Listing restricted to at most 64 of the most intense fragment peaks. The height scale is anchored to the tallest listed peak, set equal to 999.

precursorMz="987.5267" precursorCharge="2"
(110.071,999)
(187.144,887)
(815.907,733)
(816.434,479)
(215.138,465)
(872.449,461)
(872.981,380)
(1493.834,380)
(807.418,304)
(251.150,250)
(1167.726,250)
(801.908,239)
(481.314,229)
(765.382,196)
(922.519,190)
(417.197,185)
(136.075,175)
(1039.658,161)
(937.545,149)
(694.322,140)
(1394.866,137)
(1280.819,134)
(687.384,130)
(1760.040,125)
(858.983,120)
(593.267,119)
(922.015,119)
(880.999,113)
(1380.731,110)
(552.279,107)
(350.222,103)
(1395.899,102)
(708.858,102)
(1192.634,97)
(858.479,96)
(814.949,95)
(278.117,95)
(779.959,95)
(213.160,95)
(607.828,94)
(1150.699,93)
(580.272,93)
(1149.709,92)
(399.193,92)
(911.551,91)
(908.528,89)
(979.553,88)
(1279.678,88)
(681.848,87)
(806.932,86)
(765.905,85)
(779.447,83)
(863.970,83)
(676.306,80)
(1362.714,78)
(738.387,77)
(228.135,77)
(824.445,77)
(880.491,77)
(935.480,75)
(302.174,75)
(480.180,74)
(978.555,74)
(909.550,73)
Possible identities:
1) TLSDYNIQKESTLHLVL: fairly high
Modifications: none | Matched intensity: 41% | Measured neutral mass: 1973.039 Da
Marked peaks: {"imm H": 110.071, "imm Y": 136.075, "a2": 187.144, "y2-H2O": 213.160, "b2": 215.138, "b3": 302.174, "b4-H2O": 399.193, "b4": 417.197, "y4": 481.314, "b5": 580.272, "b6-H2O": 676.306, "y13(2+)": 779.447, "b14(2+)": 815.907, "b15(2+)": 872.449}

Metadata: Organism: Homo sapiens. Fragmentation: HCD.